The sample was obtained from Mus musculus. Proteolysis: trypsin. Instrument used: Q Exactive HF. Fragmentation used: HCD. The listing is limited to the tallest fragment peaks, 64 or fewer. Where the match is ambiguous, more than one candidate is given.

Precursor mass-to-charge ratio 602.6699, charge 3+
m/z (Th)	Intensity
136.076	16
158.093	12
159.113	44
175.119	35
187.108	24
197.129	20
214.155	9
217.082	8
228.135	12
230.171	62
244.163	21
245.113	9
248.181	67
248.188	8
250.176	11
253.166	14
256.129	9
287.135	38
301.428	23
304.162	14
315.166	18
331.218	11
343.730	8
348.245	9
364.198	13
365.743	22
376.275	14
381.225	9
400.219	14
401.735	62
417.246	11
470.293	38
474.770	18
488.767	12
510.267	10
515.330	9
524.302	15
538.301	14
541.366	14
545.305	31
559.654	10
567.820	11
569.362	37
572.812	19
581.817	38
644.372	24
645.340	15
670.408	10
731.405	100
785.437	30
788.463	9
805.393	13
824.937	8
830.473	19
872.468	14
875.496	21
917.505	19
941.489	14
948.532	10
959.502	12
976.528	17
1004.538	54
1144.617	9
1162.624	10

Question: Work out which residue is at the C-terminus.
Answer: E = glutamate.

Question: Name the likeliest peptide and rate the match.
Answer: (+229.16)-TRVTDSSVSVQLRE
Assignment confidence: confident, 99%

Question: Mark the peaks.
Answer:
| m/z | ion |
|---|---|
| 159.113 | int SV-28 |
| 187.108 | int SV |
| 217.082 | int TD |
| 228.135 | int VQ |
| 230.171 | whole tag |
| 244.163 | b2(2+) |
| 287.135 | y2-17 |
| 304.162 | y2 |
| 315.166 | int SVQ |
| 331.218 | b1 |
| 400.219 | y3-17 |
| 401.735 | b5(2+) |
| 417.246 | y3 |
| 470.293 | b2-17 |
| 488.767 | b7(2+) |
| 538.301 | b8(2+) |
| 545.305 | y4 |
| 569.362 | b3-17 |
| 572.812 | b9-18(2+) |
| 581.817 | b9(2+) |
| 644.372 | y5 |
| 670.408 | b4-17 |
| 731.405 | y6 |
| 785.437 | b5-17 |
| 830.473 | y7 |
| 872.468 | b6-17 |
| 917.505 | y8 |
| 948.532 | a7 |
| 959.502 | b7-17 |
| 976.528 | b7 |
| 1004.538 | y9 |
| 1144.617 | b9-18 |
| 1162.624 | b9 |